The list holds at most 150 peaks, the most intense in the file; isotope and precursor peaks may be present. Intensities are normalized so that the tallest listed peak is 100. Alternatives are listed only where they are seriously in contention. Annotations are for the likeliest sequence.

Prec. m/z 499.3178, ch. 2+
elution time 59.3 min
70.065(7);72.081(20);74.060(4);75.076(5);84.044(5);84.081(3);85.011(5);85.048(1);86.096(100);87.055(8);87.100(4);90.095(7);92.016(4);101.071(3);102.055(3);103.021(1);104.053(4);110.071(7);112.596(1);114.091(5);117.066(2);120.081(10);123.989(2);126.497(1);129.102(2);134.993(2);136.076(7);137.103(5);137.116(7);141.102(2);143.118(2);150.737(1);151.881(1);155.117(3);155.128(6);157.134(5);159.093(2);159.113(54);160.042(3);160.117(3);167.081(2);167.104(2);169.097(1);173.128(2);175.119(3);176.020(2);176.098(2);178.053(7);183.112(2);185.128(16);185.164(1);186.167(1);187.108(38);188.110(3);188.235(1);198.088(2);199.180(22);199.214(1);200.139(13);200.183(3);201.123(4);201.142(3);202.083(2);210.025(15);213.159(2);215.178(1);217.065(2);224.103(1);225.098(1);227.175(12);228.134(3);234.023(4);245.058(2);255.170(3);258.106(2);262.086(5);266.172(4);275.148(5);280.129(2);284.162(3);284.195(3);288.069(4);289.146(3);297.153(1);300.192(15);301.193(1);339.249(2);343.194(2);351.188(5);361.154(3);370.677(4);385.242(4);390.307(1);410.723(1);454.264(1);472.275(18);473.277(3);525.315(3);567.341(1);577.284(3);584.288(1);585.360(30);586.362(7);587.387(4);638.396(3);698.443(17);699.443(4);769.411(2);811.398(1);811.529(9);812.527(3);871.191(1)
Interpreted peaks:
ion	m/z
immonium V	72.081
immonium T	74.060
immonium L/I	86.096
immonium L/I iso1	87.100
a2	159.113
a2 iso1	160.117
b2-H2O	169.097
internal IS-CO	173.128
internal IS-H2O	183.112
y1	185.128
internal VI-CO	185.164
b2	187.108
b2 iso1	188.110
internal IL-CO	199.180
internal IL-CO iso1	200.183
internal IS	201.123
internal VI	213.159
internal IL	227.175
y2	284.195
b3	300.192
b3 iso1	301.193
y3	385.242
y4-H2O	454.264
y4	472.275
y4 iso1	473.277
y5	585.360
y5 iso1	586.362
y6	698.443
y6 iso1	699.443
y7	811.529
y7 iso1	812.527
Top candidate: SVILISTVR(+10.01)
Reliability: 99%
Alternative assignments: none
Monoisotopic mass: 996.6207 Da
Bonds covered: 7 of 8
Protein: Helicase MOV-10 (MOV10, Q9HCE1)
Observed mass: 996.621 Da
Stretches of unproven order: S1-V2

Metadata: The sample material stems from Homo sapiens. Sample details: strain: HEK293; material: cells; extract: streptavidin pulldown; silac mix: light naive cells vs heavy SBP-tagged eIF4A1-expressing cells. Proteolytic enzyme: trypsin. Instrument used: Q Exactive.